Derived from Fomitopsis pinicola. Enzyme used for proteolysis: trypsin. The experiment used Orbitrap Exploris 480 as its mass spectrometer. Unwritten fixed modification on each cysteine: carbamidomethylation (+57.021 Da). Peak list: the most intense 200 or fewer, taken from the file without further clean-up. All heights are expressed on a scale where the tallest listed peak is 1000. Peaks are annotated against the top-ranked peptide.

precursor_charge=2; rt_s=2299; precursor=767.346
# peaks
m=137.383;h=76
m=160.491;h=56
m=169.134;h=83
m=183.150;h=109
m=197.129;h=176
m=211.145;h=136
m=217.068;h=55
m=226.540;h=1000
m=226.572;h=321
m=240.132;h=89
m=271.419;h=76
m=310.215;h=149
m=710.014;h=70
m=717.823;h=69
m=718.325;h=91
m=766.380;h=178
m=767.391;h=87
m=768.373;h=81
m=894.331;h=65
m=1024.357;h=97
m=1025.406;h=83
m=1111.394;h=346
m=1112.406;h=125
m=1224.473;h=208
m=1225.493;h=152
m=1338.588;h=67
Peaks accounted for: 1024.357 (y9), 1111.394 (y10 +S), 1224.473 (y11 +I), 717.823 (y13^2+ +PI), 197.129 (b2 +VP), 310.215 (b3 +I), 169.134 (a2), 718.325 (y13^2+ M+1), 1112.406 (y10 M+1)
ID: VPIISGDCDDEGTR
Estimated confidence: 90%
Calculated mass: 1532.6777 Da
Intensity explained: 33%
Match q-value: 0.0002
Protein: Carboxylic ester hydrolase (FOMPIDRAFT_1038943, S8DKC7)
Protein positions: 345-358
Measured neutral mass: 1532.677 Da